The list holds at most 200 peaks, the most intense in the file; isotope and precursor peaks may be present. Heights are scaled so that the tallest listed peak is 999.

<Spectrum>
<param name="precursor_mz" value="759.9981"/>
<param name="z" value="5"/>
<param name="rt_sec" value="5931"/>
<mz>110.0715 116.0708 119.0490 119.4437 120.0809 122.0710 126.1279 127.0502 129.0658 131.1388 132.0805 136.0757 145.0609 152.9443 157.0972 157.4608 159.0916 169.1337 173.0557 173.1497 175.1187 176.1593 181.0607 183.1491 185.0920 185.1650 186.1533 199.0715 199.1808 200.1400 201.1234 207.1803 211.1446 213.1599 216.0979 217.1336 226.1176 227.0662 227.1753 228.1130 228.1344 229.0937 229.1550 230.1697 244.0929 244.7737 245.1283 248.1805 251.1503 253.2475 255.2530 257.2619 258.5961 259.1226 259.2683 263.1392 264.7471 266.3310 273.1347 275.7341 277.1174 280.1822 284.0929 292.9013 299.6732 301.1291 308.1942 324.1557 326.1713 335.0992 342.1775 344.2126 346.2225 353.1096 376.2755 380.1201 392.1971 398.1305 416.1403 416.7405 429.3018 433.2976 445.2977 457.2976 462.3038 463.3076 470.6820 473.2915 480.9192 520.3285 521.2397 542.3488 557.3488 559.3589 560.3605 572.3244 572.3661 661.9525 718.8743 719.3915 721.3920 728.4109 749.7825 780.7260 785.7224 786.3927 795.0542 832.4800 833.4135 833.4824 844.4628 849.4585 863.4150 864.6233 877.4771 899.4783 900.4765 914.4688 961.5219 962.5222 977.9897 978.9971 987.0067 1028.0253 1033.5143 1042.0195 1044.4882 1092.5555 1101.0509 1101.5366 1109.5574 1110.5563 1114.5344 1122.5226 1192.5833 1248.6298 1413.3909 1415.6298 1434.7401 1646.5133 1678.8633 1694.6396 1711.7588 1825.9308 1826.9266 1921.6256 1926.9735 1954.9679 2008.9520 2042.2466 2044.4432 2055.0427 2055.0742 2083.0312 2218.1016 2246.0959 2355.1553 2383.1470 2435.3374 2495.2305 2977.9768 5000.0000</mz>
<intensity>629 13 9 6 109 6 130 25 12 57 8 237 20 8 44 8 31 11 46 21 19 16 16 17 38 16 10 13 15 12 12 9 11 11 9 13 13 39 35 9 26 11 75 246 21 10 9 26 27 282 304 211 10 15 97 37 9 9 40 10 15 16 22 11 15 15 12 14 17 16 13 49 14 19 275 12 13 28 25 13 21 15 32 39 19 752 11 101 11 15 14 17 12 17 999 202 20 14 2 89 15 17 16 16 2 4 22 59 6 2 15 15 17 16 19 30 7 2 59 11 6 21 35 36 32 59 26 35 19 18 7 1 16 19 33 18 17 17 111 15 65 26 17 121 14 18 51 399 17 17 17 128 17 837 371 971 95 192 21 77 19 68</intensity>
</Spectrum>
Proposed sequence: (+229.16)-NLDFLEMWRPFFEQYHLIIVQDGDPSK(+229.16)
Posterior probability: 99%
Elemental formula: C172[13C]8H265N39[15N]2O47S
Precursor error: +0.1 ppm
Explained intensity: 75%
Bonds covered: 18 of 26
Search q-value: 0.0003
Taxon: Pisum sativum
Observed mass: 3794.954 Da
Residues whose order the peaks leave open: W8-R9, P10-F11, I18-D24
Peak assignments: 376.2755 -> y_1, 463.3076 -> y_2, 560.3605 -> y_3, 344.2126 -> b_1, 457.2976 -> b_2, 572.3244 -> b_3, 719.3915 -> b_4, 832.4800 -> b_5, 961.5219 -> b_6, 1092.5555 -> b_7, 1434.7401 -> b_9, 1678.8633 -> b_11, 1825.9308 -> b_12, 1954.9679 -> b_13, 977.9897 -> b_13^2, 2083.0312 -> b_14, 1042.0195 -> b_14^2, 2246.0959 -> b_15, 2383.1470 -> b_16, 795.0542 -> b_16^3, 1248.6298 -> b_17^2, 445.2977 -> y_2-H2O, 542.3488 -> y_3-H2O, 1033.5143 -> b_14-NH3^2, 429.3018 -> a_2, 1926.9735 -> a_13, 2055.0427 -> a_14, 2218.1016 -> a_15, 2355.1553 -> a_16, 145.0609 -> int. DG-CO, 157.0972 -> int. PS-CO, 173.0557 -> int. DG, 185.0920 -> int. PS, 185.1650 -> int. IV-CO, 199.1808 -> int. LI-CO, 200.1400 -> int. VQ-CO, 213.1599 -> int. IV, 216.0979 -> int. QD-CO, 217.1336 -> int. PF-CO, 227.1753 -> int. LI, 228.1344 -> int. VQ, 244.0929 -> int. QD, 245.1283 -> int. PF, 251.1503 -> int. HL, 273.1347 -> int. YH-CO, 277.1174 -> int. FE, 301.1291 -> int. YH, 392.1971 -> int. PFF, 416.1403 -> int. QDGD, 521.2397 -> int. FLEM, 110.0715 -> imm(H), 120.0809 -> imm(F), 136.0757 -> imm(Y), 159.0916 -> imm(W), 230.1697 -> intact tag, 126.1279 -> reporter, 131.1388 -> reporter, 833.4824 -> b_5 isotope, 962.5222 -> b_6 isotope, 1826.9266 -> b_12 isotope

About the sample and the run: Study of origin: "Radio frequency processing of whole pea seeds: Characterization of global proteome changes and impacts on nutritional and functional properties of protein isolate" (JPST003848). The biological source of the sample is Lathyrus oleraceus subsp. oleraceus. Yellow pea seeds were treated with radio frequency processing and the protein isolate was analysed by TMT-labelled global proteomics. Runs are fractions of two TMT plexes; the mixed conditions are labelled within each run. Proteins were cut into peptides with trypsin. The experiment used Q Exactive as its mass spectrometer.